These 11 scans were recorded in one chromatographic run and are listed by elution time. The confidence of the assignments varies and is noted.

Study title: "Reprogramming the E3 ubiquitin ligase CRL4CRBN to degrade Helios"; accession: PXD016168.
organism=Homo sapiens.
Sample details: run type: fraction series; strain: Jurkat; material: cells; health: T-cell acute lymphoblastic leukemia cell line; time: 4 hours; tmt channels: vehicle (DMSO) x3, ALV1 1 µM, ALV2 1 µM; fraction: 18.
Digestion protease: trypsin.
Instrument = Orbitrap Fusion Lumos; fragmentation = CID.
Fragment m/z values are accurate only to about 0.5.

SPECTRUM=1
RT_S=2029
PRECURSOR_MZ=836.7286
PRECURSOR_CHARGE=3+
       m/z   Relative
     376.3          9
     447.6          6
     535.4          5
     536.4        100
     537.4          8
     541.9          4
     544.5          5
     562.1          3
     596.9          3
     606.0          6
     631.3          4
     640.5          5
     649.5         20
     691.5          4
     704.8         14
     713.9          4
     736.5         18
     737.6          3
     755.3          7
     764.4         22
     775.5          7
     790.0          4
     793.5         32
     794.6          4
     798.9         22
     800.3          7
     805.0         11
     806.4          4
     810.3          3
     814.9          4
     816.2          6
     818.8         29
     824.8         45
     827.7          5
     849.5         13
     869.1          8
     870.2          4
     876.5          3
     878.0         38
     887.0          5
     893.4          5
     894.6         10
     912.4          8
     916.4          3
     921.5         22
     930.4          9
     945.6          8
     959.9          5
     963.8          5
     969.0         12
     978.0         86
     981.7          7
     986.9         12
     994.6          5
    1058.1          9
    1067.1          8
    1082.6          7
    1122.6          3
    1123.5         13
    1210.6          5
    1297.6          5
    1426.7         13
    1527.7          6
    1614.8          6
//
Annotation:
- y2, 536.4
- b18-H2O++, 978.0
- b16-H2O++, 878.0
- y5, 793.5
- b13++, 764.4
- b17-H2O++, 921.5
- b14-H2O++, 798.9
- y3, 649.5
- y4, 736.5
- b12-H2O++, 704.8
- b12, 1426.7
- b15-H2O++, 849.5
- b9, 1123.5
- b18++, 986.9
- y6, 894.6
- b19-H2O++, 1058.1
- b17++, 930.4
- y1, 376.3
- b19++, 1067.1
- y2 13C, 537.4
- y8, 1082.6
- y5-H2O, 775.5
- y7, 981.7
- b14, 1614.8
- b13, 1527.7
- b10++, 606.0
- b8, 994.6
- b11-H2O++, 640.5
- b16++, 887.0
- b7, 893.4
- b10, 1210.6
- b11, 1297.6
- y8++, 541.9
- y5 13C, 794.6
- b5, 691.5
- b6, 806.4
- b12++, 713.9
- y4 13C, 737.6
- b10-H2O++, 596.9
Possible sequences:
- (tmt)-TGTDSN(deam)STESSETSTGSLC(cam)K(tmt) | probable
Elemental formula: C93[13C]8H168N24[15N]2O45S
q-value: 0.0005
From protein: Formin-binding protein 4 (FNBP4, Q8N3X1)

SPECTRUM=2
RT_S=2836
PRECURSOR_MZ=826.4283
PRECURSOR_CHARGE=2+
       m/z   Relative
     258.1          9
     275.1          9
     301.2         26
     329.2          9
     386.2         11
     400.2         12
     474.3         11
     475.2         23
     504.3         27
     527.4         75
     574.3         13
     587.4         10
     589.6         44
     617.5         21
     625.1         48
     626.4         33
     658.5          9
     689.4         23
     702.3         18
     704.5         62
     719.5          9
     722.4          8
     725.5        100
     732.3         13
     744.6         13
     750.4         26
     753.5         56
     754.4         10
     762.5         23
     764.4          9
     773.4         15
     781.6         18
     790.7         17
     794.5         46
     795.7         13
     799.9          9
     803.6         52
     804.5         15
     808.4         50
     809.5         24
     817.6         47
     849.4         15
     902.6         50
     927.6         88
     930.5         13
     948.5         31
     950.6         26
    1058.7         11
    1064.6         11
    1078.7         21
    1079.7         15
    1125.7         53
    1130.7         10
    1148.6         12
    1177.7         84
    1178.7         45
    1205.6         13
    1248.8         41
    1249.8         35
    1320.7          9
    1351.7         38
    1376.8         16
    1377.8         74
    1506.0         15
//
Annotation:
- b5, 725.5
- y8, 927.6
- b9, 1177.7
- b3, 527.4
- b11, 1377.8
- y10, 1125.7
- precursor-H2O++, 817.6
- b9 13C, 1178.7
- b10, 1248.8
- y12, 1351.7
- b10 13C, 1249.8
- b1, 301.2
- b7, 950.6
- y4, 475.2
- b8, 1078.7
- y6, 702.3
- b8 13C, 1079.7
- b12, 1506.0
- y5, 574.3
- y3-H2O, 386.2
- y2-NH3, 258.1
- y2, 275.1
Possible sequences:
- (tmt)-APEPTPQQVAQ(deam)QQ | probable
- (tmt)-APEPTPQQ(deam)VAQQQ | outside chance
Elemental formula: C68[13C]4H115N18[15N]O25
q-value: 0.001
From protein: Chromodomain-helicase-DNA-binding protein 4 (CHD4, Q14839)

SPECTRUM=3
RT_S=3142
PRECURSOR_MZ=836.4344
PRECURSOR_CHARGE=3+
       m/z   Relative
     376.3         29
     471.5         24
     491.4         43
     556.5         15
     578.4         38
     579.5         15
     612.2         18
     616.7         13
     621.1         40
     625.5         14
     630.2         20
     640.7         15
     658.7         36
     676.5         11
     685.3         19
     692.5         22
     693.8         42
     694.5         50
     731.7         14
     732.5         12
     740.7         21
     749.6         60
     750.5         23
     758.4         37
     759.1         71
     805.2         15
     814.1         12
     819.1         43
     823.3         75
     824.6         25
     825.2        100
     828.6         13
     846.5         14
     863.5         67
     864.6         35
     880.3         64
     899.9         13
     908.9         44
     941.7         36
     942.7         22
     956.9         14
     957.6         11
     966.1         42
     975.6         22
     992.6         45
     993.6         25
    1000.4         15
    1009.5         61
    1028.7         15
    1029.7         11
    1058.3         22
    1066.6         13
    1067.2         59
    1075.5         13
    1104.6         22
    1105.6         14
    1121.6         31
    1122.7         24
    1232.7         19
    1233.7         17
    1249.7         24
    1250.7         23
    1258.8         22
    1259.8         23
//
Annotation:
- b13++, 823.3
- y6, 863.5
- b14++, 880.3
- y5, 749.6
- y7, 992.6
- b15++, 908.9
- y2, 491.4
- b11++, 693.8
- y3, 578.4
- b12++, 758.4
- b10++, 658.7
- b6, 941.7
- y6 13C, 864.6
- y8, 1121.6
- y1, 376.3
- y7 13C, 993.6
- y10, 1249.7
- y8 13C, 1122.7
- b2 or b6++, 471.5
- y5 13C, 750.5
- y10 13C, 1250.7
- b9, 1258.8
- b6 13C, 942.7
- y8-NH3, 1104.6
- y4, 692.5
- y12++, 740.7
- b9++, 630.2
- y10-NH3, 1232.7
- y10-NH3 13C, 1233.7
- y3 13C, 579.5
- b7, 1028.7
- y6-NH3, 846.5
- y10++, 625.5
- y8-NH3 13C, 1105.6
- b5, 828.6
- b18++ or y18-H2O++, 1066.6
- y18++, 1075.5
- b13-H2O++, 814.1
- b7 13C, 1029.7
Possible sequences:
- K(tmt)LEEVLSTEGAEENGNSDK(tmt) | uncertain
- (tmt)-KLEEVLSTEGAEENGNSDK(tmt) | outside chance
From protein: Protein phosphatase 1G (PPM1G, O15355)

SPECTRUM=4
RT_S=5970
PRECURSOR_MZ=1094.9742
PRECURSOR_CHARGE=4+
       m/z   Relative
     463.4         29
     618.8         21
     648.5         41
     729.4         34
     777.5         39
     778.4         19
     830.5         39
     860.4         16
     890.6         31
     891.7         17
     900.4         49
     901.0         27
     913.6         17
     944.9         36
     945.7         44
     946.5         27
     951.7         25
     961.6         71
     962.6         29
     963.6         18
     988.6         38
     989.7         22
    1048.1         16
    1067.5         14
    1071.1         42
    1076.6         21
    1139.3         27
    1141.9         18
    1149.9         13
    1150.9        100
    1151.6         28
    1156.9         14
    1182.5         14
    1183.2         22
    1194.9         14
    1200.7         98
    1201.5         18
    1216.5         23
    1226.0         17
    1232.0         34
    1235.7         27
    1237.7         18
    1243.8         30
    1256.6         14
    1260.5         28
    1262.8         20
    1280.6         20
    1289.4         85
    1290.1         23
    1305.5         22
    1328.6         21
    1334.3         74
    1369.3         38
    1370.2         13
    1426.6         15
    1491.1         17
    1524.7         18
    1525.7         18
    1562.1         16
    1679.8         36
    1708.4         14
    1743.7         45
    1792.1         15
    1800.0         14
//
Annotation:
- b7, 961.6
- y4, 648.5
- b6, 830.5
- y5, 777.5
- y16++, 988.6
- y19++, 1232.0
- b5, 729.4
- y6, 890.6
- b19++, 1243.8
- y2, 463.4
- b7 13C, 962.6
- y20++, 1260.5
- b9, 1235.7
- y9, 1262.8
- y5 13C, 778.4
- b11, 1524.7
- b11 13C, 1525.7
- y6 13C, 891.7
- y28+++, 1182.5
Possible sequences:
- (tmt)-SANNLTMNC(cam)C(cam)ENC(cam)GGYC(cam)YSGSGQC(cam)HMLQIEGQSK(tmt) picked at isotope +3 | uncertain
- (tmt)-SANNLTMN(deam)C(cam)C(cam)ENC(cam)GGYC(cam)YSGSGQC(cam)HMLQIEGQSK(tmt) picked at isotope +2 | outside chance
- (tmt)-SANNLTMNC(cam)C(cam)EN(deam)C(cam)GGYC(cam)YSGSGQC(cam)HMLQIEGQSK(tmt) picked at isotope +2 | outside chance
From protein: Zinc finger MYM-type protein 4 (ZMYM4, Q5VZL5)

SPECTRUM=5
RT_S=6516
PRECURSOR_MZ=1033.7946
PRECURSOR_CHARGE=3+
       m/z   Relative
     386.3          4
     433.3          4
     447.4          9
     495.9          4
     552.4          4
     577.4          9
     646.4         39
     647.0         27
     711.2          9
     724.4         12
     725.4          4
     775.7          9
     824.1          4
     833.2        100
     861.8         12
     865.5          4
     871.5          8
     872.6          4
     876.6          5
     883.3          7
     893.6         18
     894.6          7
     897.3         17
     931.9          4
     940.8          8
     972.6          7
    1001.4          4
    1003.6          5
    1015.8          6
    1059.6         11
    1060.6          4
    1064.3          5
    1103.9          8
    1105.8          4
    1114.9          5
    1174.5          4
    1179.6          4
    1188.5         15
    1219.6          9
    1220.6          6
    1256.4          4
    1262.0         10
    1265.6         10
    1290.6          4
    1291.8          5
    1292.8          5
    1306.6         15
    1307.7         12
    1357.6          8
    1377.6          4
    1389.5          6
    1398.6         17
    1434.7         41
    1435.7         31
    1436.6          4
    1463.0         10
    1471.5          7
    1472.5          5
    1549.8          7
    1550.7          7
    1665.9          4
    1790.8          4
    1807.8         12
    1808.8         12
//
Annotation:
- b12++, 833.2
- y13, 1434.7
- b9++, 646.4
- y13 13C, 1435.7
- b6, 893.6
- b23++, 1398.6
- b14++, 897.3
- y11, 1306.6
- b19++, 1188.5
- b13++, 861.8
- y6, 724.4
- y16, 1807.8
- y11 13C, 1307.7
- y16 13C, 1808.8
- y9, 1059.6
- b20++, 1262.0
- b24++, 1463.0
- b10++, 711.2
- y14++ or b11++, 775.7
- y5, 577.4
- b6++, 447.4
- y10, 1219.6
- y19++, 1103.9
- y7, 871.5
- b15++, 940.8
- b6 13C, 894.6
- y8, 972.6
- y10 13C, 1220.6
- b9, 1291.8
- b18++, 1114.9
- b6-NH3, 876.6
- b9 13C, 1292.8
- b17++, 1064.3
- y12, 1377.6
- y7 13C, 872.6
- y3, 433.3
- y9 13C, 1060.6
- b7++, 495.9
- b1, 386.3
- y6 13C, 725.4
- b12-H2O++, 824.1
- b3-H2O, 552.4
- y16-NH3, 1790.8
Possible sequences:
- (tmt)-RPSPPEPWDEEDGASC(cam)STFFGSEER picked at isotope +1 | secure
Elemental formula: C130[13C]4H193N34[15N]O48S
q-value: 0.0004
From protein: PHD and RING finger domain-containing protein 1 (PHRF1, Q9P1Y6)

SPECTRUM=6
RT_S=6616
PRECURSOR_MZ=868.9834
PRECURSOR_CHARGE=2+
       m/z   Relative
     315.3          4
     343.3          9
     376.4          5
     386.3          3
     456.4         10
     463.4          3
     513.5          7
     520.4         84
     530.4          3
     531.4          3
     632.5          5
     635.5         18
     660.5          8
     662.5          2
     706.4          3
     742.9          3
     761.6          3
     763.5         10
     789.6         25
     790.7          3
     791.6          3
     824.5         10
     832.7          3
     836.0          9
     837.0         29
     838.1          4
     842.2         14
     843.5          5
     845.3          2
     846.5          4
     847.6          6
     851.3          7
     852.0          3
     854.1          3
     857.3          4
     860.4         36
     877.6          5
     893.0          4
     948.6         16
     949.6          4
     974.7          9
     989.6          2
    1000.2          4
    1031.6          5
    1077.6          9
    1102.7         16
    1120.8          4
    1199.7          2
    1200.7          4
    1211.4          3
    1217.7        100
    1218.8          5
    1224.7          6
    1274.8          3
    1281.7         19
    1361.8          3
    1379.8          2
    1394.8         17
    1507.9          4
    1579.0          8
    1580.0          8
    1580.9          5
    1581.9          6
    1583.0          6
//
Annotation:
- b10, 1217.7
- y3, 520.4
- precursor-H2O++, 860.4
- b5, 789.6
- y11, 1281.7
- y4, 635.5
- y12, 1394.8
- y8, 948.6
- b9, 1102.7
- b2, 456.4
- y6, 763.5
- b7, 974.7
- b1, 343.3
- y9, 1077.6
- b4, 660.5
- b3, 513.5
- y10, 1224.7
- b8, 1031.6
- a4, 632.5
- b10 13C, 1218.8
- y1, 376.4
- y7, 877.6
- y8 13C, 949.6
- b10-NH3, 1200.7
- a1, 315.3
- a5, 761.6
- y2, 463.4
- y5, 706.4
- b5 13C, 790.7
- b11, 1274.8
- a6, 832.7
- b12, 1361.8
- b10-H2O, 1199.7
Possible sequences:
- (tmt)-LLGFEANGAN(deam)GSK(tmt) | secure
Elemental formula: C71[13C]8H127N17[15N]2O24
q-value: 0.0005
From protein: Interferon regulatory factor 2-binding protein 2 (IRF2BP2, Q7Z5L9)

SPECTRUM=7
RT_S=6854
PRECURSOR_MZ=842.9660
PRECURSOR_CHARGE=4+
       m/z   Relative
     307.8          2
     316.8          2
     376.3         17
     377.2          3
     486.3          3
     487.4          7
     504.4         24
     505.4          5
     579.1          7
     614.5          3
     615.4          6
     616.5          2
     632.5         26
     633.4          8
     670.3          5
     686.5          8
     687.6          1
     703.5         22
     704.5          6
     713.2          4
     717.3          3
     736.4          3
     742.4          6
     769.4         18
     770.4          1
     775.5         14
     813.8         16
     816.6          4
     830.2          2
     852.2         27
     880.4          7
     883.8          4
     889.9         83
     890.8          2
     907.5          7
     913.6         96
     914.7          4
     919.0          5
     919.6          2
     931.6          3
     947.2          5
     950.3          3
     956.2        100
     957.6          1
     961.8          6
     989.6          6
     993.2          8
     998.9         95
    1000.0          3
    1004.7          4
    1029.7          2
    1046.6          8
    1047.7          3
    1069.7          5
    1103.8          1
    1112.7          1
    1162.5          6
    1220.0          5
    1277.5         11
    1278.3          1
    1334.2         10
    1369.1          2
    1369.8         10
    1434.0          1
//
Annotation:
- b19+++, 956.2
- b18+++ or y6-H2O, 913.6
- b20+++, 998.9
- b17+++, 889.9
- b16+++, 852.2
- y3, 632.5
- y2, 504.4
- y4, 703.5
- b14-H2O+++ or b14-NH3+++, 769.4
- y1, 376.3
- b15+++, 813.8
- b14+++, 775.5
- b16++, 1277.5
- b17++, 1334.2
- y4-NH3, 686.5
- y3 13C, 633.4
- y7, 1046.6
- b4++, 579.1
- y2-NH3, 487.4
- y4 13C, 704.5
- y3-NH3, 615.4
- y2 13C, 505.4
- b10++, 947.2
- b11++, 1004.7
- y5, 816.6
- y1 13C, 377.2
- y2-H2O, 486.3
- y6, 931.6
- y3-H2O, 614.5
- y7 13C, 1047.7
- y3-NH3 13C, 616.5
- y4-NH3 13C, 687.6
Possible sequences:
- (tmt)-K(tmt)K(tmt)PDYLPYAEDESVDDLAQQK(tmt) | secure
Elemental formula: C140[13C]16H246N30[15N]4O47
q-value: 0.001
From protein: U4/U6.U5 tri-snRNP-associated protein 1 (SART1, O43290)

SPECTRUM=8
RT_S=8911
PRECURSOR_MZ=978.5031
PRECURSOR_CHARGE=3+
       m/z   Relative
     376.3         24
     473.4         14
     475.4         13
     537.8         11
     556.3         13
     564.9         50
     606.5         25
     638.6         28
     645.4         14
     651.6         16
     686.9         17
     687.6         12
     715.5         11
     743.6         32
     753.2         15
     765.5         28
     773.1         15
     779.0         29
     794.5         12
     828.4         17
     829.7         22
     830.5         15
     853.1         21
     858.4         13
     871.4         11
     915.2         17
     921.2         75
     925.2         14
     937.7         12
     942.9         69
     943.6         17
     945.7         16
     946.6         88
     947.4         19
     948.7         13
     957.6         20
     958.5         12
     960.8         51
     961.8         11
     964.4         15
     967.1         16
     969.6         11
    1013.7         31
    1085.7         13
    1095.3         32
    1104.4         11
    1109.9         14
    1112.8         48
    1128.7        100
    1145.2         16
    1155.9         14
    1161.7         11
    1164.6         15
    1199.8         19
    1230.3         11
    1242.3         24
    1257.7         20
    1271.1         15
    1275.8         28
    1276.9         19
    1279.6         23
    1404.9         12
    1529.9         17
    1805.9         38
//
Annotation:
- y8, 1128.7
- b16-H2O++, 942.9
- y15++, 960.8
- y8++, 564.9
- b9, 1112.8
- b15, 1805.9
- y4, 743.6
- b8, 1013.7
- y21++, 1275.8
- b13++, 765.5
- y3, 606.5
- y1, 376.3
- b22++, 1279.6
- b6, 829.7
- y9, 1257.7
- b10, 1199.8
- b13, 1529.9
- y19++, 1145.2
- b20++, 1164.6
- b20-H2O++, 1155.9
- b4, 645.4
- y2, 475.4
- y10, 1404.9
- b21++, 1230.3
Possible sequences:
- (tmt)-PGNFPSLAVSSNEFEPSNSHMVK(tmt) | secure
Elemental formula: C124[13C]8H203N31[15N]2O40S
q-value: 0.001
From protein: Polycomb protein SUZ12 (SUZ12, Q15022)

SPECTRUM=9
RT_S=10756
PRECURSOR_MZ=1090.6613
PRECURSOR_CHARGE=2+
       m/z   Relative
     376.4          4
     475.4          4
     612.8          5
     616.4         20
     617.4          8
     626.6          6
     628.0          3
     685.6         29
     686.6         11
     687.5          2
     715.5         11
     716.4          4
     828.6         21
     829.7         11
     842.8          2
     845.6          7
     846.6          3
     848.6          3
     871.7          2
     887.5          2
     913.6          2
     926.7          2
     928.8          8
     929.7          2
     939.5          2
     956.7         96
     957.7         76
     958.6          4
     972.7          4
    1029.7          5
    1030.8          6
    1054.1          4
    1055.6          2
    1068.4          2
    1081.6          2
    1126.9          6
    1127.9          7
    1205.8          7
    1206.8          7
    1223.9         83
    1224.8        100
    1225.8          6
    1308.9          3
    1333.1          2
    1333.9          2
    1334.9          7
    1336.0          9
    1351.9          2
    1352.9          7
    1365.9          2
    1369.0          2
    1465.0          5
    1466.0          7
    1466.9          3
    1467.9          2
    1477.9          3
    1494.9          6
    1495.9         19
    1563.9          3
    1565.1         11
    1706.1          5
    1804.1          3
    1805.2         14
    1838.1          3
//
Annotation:
- b7, 956.7
- y10, 1223.9
- y4, 685.6
- b6, 828.6
- b4, 616.4
- b5, 715.5
- b6 13C, 829.7
- y4 13C, 686.6
- a7, 928.8
- b4 13C, 617.4
- y10-NH3, 1206.8
- y11-NH3, 1334.9
- y10-H2O, 1205.8
- b13, 1494.9
- y9, 1126.9
- y12, 1465.0
- y8, 1029.7
- y1, 376.4
- y2, 475.4
- y7, 972.7
- b5 13C, 716.4
- b13-NH3, 1477.9
- b11, 1308.9
- b16, 1804.1
- b7-NH3, 939.5
- y11, 1351.9
- y6, 871.7
Possible sequences:
- (tmt)-LTGDVLQPPGTSVPIVK(tmt) picked at isotope +1 | secure
Elemental formula: C94[13C]8H173N21[15N]2O28
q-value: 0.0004
From protein: Sex comb on midleg-like protein 2 (SCML2, Q9UQR0)

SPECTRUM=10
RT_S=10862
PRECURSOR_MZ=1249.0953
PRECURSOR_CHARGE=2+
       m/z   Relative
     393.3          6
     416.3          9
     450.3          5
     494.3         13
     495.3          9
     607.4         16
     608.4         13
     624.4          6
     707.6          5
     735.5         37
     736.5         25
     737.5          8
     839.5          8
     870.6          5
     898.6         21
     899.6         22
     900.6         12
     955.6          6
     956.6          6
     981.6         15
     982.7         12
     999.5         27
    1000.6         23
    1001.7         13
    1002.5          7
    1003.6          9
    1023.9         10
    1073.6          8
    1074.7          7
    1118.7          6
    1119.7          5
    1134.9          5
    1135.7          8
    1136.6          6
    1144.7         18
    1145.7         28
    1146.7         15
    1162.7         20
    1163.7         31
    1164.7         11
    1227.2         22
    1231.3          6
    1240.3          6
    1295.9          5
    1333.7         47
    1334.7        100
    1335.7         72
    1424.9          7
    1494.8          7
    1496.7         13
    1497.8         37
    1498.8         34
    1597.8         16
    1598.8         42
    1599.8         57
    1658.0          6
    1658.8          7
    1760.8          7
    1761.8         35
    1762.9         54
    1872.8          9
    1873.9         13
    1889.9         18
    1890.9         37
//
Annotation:
- y11, 1333.7
- b4, 735.5
- b7-NH3, 1145.7
- b6, 999.5
- b5, 898.6
- b7, 1162.7
- b7-H2O, 1144.7
- y13, 1597.8
- b3, 607.4
- b6-H2O, 981.6
- b7-NH3 13C, 1146.7
- b2, 494.3
- y12, 1496.7
- y4, 416.3
- y9, 1073.6
- y7, 839.5
- y8, 1002.5
- y14, 1760.8
- y9 13C, 1074.7
- b1, 393.3
- a5, 870.6
- a4, 707.6
Possible sequences:
- (tmt)-YTLQYTYPYAYYMESGPR picked at isotope +2 | probable
- (tmt)-YTLQ(deam)YTYPYAYYMESGPR picked at isotope +1 | outside chance
Elemental formula: C115[13C]4H164N23[15N]O33S
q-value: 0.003
From protein: E3 ubiquitin-protein ligase ARIH2 (ARIH2, O95376)

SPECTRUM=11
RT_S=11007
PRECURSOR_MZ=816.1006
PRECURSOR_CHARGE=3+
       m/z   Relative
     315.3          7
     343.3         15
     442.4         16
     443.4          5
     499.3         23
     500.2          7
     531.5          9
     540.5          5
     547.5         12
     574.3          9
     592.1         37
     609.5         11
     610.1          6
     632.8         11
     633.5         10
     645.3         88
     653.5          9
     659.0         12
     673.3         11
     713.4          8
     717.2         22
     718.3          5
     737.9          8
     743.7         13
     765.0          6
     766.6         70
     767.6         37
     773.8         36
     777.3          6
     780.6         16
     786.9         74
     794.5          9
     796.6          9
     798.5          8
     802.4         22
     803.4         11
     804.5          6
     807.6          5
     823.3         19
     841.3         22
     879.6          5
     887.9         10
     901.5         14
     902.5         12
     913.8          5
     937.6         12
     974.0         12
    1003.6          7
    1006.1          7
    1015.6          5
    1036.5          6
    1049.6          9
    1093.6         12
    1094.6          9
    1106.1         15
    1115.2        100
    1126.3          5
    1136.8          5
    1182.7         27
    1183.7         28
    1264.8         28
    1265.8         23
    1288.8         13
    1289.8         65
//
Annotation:
- b5, 766.6
- y11++, 592.1
- b5 13C, 767.6
- b13++, 773.8
- b10, 1264.8
- y11, 1182.7
- b10 13C, 1265.8
- y7, 802.4
- b12++, 717.2
- y16++, 841.3
- b14++, 823.3
- b2, 442.4
- y8, 901.5
- y6, 673.3
- y7 13C, 803.4
- b15++, 887.9
- b4, 653.5
- y5, 574.3
- b8++, 540.5
- b2 13C, 443.4
- b9, 1136.8
Possible sequences:
- (tmt)-VIPNLPSEGQPALVEVHSMEA | probable
Elemental formula: C105[13C]4H177N26[15N]O34S
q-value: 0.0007
From protein: Protein transport protein Sec16A (SEC16A, O15027)
Peptide ends: one end was not made by the enzyme